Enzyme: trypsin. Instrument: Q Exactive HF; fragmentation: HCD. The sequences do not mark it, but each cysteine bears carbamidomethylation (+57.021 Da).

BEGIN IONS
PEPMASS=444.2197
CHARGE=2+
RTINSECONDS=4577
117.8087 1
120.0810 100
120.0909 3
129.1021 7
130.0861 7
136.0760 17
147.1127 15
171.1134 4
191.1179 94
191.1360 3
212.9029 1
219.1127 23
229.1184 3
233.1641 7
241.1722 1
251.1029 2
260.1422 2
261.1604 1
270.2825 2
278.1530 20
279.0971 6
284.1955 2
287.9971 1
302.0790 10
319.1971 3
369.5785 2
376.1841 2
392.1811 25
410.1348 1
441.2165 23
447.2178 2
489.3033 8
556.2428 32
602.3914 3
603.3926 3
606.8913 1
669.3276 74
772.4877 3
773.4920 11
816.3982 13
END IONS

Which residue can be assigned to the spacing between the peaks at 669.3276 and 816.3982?
Difference 147.0706, in line with phenylalanine (F) (residue mass 147.0684).

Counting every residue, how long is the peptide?
7 residues.

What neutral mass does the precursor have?
It is 886.425 Da, since (m/z − 1.00728) × 2 gives that value.

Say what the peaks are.
147.11  y(1) +K
278.15  y(2) +M
441.22  y(3) +Y
556.24  y(4) +D
669.33  y(5) +L
816.40  y(6) +F
219.11  b(2) +AF
129.10  y(1)-H2O
130.09  y(1)-NH3
260.14  y(2)-H2O
191.12  a(2)
229.12  internal LD
233.16  internal FL-CO
251.10  internal DY-CO
261.16  internal FL
279.10  internal DY
376.18  internal FLD
392.18  internal LDY
410.13  internal DYM
120.08  imm(F)
136.08  imm(Y)

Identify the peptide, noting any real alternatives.
AFLDYMK
Confidence: 99%
Another precursor seems to contribute: IGLIGITAK, charge 2, m/z 443.29; its peaks: b(2) 171.11, b(3) 284.20, y(3) 319.20, y(5) 489.30, y(8) 772.49